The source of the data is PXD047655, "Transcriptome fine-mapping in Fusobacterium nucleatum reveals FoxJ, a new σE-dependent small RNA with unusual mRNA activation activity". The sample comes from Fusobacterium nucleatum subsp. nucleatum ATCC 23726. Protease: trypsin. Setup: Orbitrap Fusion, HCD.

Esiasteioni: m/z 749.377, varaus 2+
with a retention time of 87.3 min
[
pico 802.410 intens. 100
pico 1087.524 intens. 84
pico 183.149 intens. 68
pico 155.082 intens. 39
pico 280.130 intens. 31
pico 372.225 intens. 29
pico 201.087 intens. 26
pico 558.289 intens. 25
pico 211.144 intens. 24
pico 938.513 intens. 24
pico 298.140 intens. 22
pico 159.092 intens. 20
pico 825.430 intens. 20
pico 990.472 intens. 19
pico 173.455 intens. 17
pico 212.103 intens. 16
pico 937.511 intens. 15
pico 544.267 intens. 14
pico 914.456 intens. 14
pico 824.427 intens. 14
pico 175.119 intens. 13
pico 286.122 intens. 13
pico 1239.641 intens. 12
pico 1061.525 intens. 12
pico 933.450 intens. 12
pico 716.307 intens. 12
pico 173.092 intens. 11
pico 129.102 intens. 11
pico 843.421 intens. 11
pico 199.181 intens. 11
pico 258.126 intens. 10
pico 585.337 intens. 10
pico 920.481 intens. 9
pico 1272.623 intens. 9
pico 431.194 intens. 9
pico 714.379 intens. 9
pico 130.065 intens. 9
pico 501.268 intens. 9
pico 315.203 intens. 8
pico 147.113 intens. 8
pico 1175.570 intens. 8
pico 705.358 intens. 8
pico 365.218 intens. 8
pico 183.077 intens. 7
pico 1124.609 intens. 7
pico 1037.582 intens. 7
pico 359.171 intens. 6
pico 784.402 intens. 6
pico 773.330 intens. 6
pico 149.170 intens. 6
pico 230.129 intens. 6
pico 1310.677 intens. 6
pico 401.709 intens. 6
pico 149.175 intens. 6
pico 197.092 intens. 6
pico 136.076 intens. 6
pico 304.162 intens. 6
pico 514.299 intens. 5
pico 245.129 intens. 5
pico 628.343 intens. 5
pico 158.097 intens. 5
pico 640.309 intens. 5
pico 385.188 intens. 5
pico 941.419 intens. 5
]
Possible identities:
- EAPLPGMPFGEGPAK - 0.99
Mods: none; Monoisotopic mass: 1496.7334 Da; Bond coverage: 12 of 14; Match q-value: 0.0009; Protein: Putative dipeptidase (pepD2, D5RFX7); Taxon: Fusobacterium nucleatum; Measured neutral mass: 1496.739 Da; Residues the ladder does not order: E1-A2, P13-A14
Peak labels: 129.102 y1-H2O, 147.113 y1, 155.082 PG internal, 173.092 a2, 183.077 b2-H2O, 183.149 PL-CO internal, 201.087 b2, 211.144 PL internal, 245.129 PF internal, 280.130 b3-H2O, 286.122 PGM internal, 298.140 b3, 315.203 y3, 365.218 PLPG internal, 372.225 y4, 401.709 y8^2, 431.194 PFGE internal, 501.268 y5, 544.267 y11^2, 558.289 y6, 705.358 y7, 784.402 y8-H2O, 802.410 y8, 933.450 y9, 990.472 y10, 1087.524 y11